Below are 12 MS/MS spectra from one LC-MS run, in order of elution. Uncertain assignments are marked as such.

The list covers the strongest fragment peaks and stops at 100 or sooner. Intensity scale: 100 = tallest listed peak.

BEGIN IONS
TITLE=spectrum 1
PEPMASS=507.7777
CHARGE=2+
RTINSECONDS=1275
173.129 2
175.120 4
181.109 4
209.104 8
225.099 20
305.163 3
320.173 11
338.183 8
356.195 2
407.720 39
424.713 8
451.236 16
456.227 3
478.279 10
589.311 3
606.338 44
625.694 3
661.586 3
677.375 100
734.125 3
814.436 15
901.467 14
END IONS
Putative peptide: ISHAQK[Formyl]FR
Estimated confidence: fairly high
Mass error: +0.2 ppm
Matched intensity: 94%
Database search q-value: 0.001
Organism: Mus musculus
Precursor neutral mass: 1013.541 Da
Fragment matches:
173.129: a2
175.120: y1
181.109: int. HA-CO
209.104: int. HA
225.099: int. SH
305.163: y2-NH3
320.173: b3-H2O
338.183: b3
356.195: int. AQK[Formyl]
407.720: y6^2
451.236: y7^2
478.279: y3
589.311: y4-NH3
606.338: y4
677.375: y5
814.436: y6
901.467: y7

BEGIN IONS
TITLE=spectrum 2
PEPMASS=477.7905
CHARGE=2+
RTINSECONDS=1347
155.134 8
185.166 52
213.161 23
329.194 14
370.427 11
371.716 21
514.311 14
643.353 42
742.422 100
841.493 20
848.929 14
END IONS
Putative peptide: IVVEK[Carbamidomethyl]PGR
Estimated confidence: medium
Precursor neutral mass: 953.566 Da
Fragment matches:
185.166: a2
213.161: b2
329.194: y3
371.716: y6^2
514.311: y4
643.353: y5
742.422: y6
841.493: y7

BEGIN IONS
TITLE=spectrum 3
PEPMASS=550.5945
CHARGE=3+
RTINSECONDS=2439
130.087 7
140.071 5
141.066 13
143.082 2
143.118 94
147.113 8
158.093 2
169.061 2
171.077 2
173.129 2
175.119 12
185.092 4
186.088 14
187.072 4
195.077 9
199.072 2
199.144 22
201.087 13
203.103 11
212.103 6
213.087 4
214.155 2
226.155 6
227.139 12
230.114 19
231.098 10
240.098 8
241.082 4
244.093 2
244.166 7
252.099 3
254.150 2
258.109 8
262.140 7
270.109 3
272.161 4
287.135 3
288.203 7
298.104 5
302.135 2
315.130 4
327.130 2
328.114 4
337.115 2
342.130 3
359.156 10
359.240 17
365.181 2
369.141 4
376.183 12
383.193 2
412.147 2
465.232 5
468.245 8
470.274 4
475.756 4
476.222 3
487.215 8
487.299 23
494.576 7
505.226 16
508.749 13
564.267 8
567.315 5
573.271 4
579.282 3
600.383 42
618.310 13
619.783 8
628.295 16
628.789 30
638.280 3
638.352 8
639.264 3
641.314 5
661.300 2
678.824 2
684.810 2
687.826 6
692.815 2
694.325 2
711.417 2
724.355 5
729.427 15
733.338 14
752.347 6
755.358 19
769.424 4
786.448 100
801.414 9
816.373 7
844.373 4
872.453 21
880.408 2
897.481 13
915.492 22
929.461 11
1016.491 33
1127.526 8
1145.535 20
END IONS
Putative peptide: not identified
Precursor neutral mass: 1648.762 Da

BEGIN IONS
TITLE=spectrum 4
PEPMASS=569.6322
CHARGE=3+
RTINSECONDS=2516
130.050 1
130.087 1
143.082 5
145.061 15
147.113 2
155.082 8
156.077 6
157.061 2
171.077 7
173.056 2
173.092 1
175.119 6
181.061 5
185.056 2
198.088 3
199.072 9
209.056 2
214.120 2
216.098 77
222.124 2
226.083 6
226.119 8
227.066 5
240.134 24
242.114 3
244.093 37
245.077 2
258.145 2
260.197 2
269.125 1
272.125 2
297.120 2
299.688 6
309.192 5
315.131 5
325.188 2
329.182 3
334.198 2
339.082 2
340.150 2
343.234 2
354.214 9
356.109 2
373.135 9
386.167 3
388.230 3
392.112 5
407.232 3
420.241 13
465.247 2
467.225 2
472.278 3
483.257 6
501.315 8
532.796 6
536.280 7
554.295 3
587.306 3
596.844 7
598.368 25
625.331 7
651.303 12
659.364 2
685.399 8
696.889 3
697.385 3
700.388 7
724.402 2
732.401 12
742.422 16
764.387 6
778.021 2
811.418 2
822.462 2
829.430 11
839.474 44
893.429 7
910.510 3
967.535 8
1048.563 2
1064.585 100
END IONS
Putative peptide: [Carbamidomethyl]-DAAAEKPGAPGSPLNVR
Estimated confidence: fairly high
Mass error: +0.0 ppm
Matched intensity: 74%
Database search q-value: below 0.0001
Organism: Mus musculus
Precursor neutral mass: 1705.875 Da
Fragment matches:
143.082: int. AA
145.061: a1
155.082: int. PG
173.056: b1
175.119: y1
214.120: int. NV
216.098: a2
226.083: b2-H2O
226.119: int. PGA
240.134: int. EK-H2O
242.114: int. PGS
244.093: b2
258.145: int. EK
272.125: int. AAE
297.120: b3-H2O
299.688: y5^2
315.131: b3
325.188: int. PLN
329.182: int. AEK
334.198: y6-H2O^2
354.214: int. KPGA
386.167: b4
388.230: y3
420.241: y8^2
467.225: int. PGAPGS
501.315: y4
532.796: y11^2
596.844: y12^2
598.368: y5
685.399: y6
696.889: y14^2
697.385: y14^2+i
732.401: y15^2
742.422: y7
839.474: y8
910.510: y9
967.535: y10
1064.585: y11

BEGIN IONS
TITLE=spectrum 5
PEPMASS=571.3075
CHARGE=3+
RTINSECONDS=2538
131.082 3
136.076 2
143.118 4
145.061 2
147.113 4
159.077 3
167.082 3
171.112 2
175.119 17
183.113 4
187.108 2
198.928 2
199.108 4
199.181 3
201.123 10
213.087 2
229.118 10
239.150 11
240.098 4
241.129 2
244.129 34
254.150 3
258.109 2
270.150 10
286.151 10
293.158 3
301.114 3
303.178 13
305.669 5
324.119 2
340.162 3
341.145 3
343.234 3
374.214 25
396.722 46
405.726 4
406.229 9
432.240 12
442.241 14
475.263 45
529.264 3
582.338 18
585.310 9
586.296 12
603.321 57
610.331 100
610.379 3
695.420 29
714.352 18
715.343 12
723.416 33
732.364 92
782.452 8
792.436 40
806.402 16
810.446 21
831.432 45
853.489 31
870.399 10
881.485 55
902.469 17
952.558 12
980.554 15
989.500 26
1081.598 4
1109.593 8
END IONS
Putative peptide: [Carbamidomethyl]-VREPAISAVEQTAQR
Estimated confidence: low
Competing matches: VRE[Carbamidomethyl]PAISAVEQTAQR - very low
The site of the modification is ambiguous.
Precursor neutral mass: 1710.901 Da
Fragment matches (top candidate):
131.082: int. SA-CO
143.118: int. AV-CO
159.077: int. SA
171.112: int. AV
175.119: y1
183.113: int. IS-H2O
201.123: int. IS
229.118: int. VE
240.098: int. EQ-H2O
258.109: int. EQ
270.150: b4^2
286.151: y2-NH3
293.158: y5-H2O^2
303.178: y2
305.669: b5^2
374.214: y3
396.722: b7-H2O^2
405.726: b7^2
432.240: b8-H2O^2
442.241: b3
475.263: y4
582.338: a5
585.310: y5-H2O
586.296: y5-NH3
603.321: y5
610.331: b5
695.420: a6
714.352: y6-H2O
715.343: y6-NH3
723.416: b6
732.364: y6
782.452: a7
792.436: b7-H2O
810.446: b7
831.432: y7
853.489: a8
881.485: b8
902.469: y8
952.558: a9
980.554: b9
989.500: y9
1081.598: a10
1109.593: b10

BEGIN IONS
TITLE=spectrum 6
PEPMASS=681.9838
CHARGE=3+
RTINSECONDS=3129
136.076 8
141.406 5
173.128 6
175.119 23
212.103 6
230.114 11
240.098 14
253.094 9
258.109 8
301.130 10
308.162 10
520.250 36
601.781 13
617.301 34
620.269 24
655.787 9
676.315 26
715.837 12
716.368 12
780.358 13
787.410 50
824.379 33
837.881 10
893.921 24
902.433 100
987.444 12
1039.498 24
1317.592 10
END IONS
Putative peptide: QELNELDYHDAVNVNDR
Estimated confidence: high
Mass error: +0.1 ppm
Matched intensity: 93%
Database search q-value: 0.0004
Organism: Mus musculus
Precursor neutral mass: 2042.930 Da
Specificity: one end was not made by the enzyme
Fragment matches:
136.076: imm. Y
175.119: y1
230.114: a2
240.098: b2-H2O
253.094: int. HD
258.109: b2
301.130: int. YH
520.250: y9^2
601.781: y10^2
617.301: y5
620.269: b10-H2O^2
655.787: b11-H2O^2
676.315: precursor-NH3^3
715.837: y12^2
716.368: y6
780.358: y13^2
787.410: y7
824.379: b7-H2O
893.921: y15^2
902.433: y8
987.444: b8-H2O
1039.498: y9
1317.592: y11

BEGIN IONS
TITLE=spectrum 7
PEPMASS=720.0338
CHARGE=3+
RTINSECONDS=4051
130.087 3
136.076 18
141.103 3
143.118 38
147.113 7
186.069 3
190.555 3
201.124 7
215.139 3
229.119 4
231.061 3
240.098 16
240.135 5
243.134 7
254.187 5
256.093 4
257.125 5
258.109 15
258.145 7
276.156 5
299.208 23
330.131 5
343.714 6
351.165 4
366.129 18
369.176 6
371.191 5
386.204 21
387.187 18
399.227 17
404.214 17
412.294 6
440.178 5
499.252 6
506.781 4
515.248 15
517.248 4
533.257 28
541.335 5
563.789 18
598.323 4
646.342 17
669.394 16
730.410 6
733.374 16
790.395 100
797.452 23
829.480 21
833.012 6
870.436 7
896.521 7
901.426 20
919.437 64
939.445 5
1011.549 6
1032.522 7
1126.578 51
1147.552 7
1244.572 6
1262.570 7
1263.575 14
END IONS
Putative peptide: [Carbamidomethyl]-IKLEQQVDDLEGSLEQEK
Estimated confidence: medium
Precursor neutral mass: 2157.080 Da
Fragment matches:
130.087: y1-NH3
141.103: b2-H2O^2
143.118: a1
147.113: y1
201.124: int. SL
215.139: int. LE-CO
229.119: int. DL
231.061: int. DD
240.098: int. EQ-H2O
243.134: int. LE
257.125: int. QQ
258.109: int. EQ
258.145: y2-H2O
276.156: y2
299.208: b2
330.131: int. VDD
371.191: int. LEQ
386.204: y3-H2O
387.187: y3-NH3
399.227: b6^2
404.214: y3
412.294: b3
499.252: int. LEQQ
515.248: y4-H2O
533.257: y4
541.335: b4
563.789: b9^2
646.342: y5
669.394: b5
733.374: y6
790.395: y7
797.452: b6
896.521: b7
901.426: y8-H2O
919.437: y8
1011.549: b8
1032.522: y9
1126.578: b9
1147.552: y10
1244.572: y11-H2O
1262.570: y11

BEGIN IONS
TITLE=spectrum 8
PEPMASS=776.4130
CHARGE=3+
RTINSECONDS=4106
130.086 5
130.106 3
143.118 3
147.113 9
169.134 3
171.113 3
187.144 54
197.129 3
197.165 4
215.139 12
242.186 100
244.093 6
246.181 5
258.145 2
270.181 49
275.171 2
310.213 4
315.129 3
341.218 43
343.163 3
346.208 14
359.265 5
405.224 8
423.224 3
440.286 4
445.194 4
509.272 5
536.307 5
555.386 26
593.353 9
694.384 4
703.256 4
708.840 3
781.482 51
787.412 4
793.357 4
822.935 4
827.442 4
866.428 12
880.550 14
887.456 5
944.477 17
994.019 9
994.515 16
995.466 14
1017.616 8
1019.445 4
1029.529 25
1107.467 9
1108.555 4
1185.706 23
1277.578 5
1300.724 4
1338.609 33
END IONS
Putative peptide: [Carbamidomethyl]-VLAVNEAGESDPAHVPEPVLVK
Estimated confidence: medium
Precursor neutral mass: 2326.217 Da
Fragment matches:
130.086: y1-NH3
143.118: int. AV-CO
147.113: y1
169.134: int. VP-CO
171.113: int. AV
197.129: int. VP
242.186: a2
244.093: int. NE
246.181: y2
270.181: b2
310.213: int. PVL
315.129: int. NEA
341.218: b3
343.163: int. VNE
359.265: y3
405.224: int. PAHV
423.224: int. VPEP
440.286: b4
536.307: int. PEPVL
555.386: y5
593.353: y11^2
694.384: y13^2
781.482: y7
787.412: y15^2
822.935: y16^2
880.550: y8
887.456: y17^2
944.477: y18^2
994.019: y19^2
994.515: y19^2+i
1017.616: y9
1029.529: y20^2
1185.706: y11
1300.724: y12

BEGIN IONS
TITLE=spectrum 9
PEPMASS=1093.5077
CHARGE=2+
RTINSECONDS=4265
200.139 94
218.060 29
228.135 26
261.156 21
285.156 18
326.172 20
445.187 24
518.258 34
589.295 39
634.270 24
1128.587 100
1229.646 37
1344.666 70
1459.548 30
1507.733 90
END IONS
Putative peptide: [Carbamidomethyl]-GIGC[Carbamidomethyl]YAYDTPDLTLAEQNK
Estimated confidence: medium
Precursor neutral mass: 2185.001 Da
Fragment matches:
200.139: a2
218.060: int. GC[Carbamidomethyl]
228.135: b2
261.156: y2
285.156: b3
326.172: int. PDL
445.187: b4
518.258: y4
589.295: y5
1128.587: y10
1229.646: y11
1344.666: y12
1507.733: y13

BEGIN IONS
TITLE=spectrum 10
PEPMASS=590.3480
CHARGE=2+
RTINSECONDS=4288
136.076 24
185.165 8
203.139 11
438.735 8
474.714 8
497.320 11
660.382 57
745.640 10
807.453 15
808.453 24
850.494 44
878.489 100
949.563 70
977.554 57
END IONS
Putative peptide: RVIQYFAVIA
Estimated confidence: high
Mass error: +0.2 ppm
Matched intensity: 87%
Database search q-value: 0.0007
Organism: Mus musculus
Precursor neutral mass: 1178.681 Da
Specificity: one end was not made by the enzyme
Fragment matches:
136.076: imm. Y
203.139: y2
497.320: b4
660.382: b5
807.453: b6
850.494: a7
878.489: b7
949.563: a8
977.554: b8

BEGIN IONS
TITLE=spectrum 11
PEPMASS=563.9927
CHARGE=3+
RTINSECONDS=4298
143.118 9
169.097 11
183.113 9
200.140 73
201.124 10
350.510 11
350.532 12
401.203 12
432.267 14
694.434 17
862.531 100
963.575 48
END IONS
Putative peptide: NLTGLEVTPALLH[Carbamidomethyl]VR
Estimated confidence: very low
Precursor neutral mass: 1688.956 Da
Fragment matches:
169.097: int. PA
183.113: int. VT-H2O
200.140: a2
201.124: int. VT
401.203: int. TGLE
694.434: y5
862.531: y7
963.575: y8

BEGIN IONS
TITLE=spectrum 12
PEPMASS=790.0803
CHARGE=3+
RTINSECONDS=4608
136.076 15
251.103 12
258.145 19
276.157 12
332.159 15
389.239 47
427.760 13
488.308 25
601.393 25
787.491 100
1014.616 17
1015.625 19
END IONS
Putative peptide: YSVTATNSAGTATENLSVIVLEK
Estimated confidence: fairly high
Mass error: +0.9 ppm
Matched intensity: 96%
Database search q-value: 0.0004
Organism: Mus musculus
Precursor neutral mass: 2367.219 Da
Fragment matches:
136.076: imm. Y
251.103: b2
258.145: y2-H2O
276.157: y2
332.159: b3-H2O
389.239: y3
488.308: y4
601.393: y5
787.491: y7
1014.616: y9
1015.625: y9+i

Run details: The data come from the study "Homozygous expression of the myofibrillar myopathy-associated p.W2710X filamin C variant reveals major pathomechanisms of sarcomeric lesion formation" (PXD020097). The sample was sourced from Mus musculus. Sample conditions: material: soleus muscle fiber sarcoplasm, laser-microdissected; extract: tryptic digest. The protease used was trypsin. These spectra were measured on Q Exactive.